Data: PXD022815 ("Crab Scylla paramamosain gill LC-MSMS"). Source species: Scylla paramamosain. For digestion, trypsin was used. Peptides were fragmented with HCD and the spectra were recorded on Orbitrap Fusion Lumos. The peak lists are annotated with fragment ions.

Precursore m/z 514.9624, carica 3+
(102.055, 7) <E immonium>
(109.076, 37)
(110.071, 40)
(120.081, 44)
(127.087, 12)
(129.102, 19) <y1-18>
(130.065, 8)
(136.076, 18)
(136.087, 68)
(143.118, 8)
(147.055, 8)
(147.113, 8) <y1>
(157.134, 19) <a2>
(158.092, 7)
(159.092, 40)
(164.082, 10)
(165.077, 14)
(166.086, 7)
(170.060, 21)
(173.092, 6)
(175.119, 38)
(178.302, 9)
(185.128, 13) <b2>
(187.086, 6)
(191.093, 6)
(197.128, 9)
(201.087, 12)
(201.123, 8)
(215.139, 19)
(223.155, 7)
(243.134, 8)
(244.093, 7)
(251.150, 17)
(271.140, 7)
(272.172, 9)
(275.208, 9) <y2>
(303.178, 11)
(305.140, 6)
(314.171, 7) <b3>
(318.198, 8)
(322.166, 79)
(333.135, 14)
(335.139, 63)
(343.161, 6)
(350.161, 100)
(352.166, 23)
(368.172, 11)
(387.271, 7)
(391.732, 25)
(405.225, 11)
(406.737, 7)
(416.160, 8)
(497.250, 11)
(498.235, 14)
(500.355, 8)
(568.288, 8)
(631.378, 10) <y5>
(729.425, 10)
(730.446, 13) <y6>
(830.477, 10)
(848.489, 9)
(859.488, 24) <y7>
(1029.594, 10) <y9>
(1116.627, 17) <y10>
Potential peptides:
#1 LAELSGIEVDQIKK: high
Modified residues: none
Formula: C68H119N17O23
Calculated monoisotopic mass: 1541.8665 Da
Matched intensity: 14%
Bond coverage: 9 of 13
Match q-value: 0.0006
Observed mass: 1541.865 Da
Residues the ladder does not order: L1-A2, G6-I7, D10-I12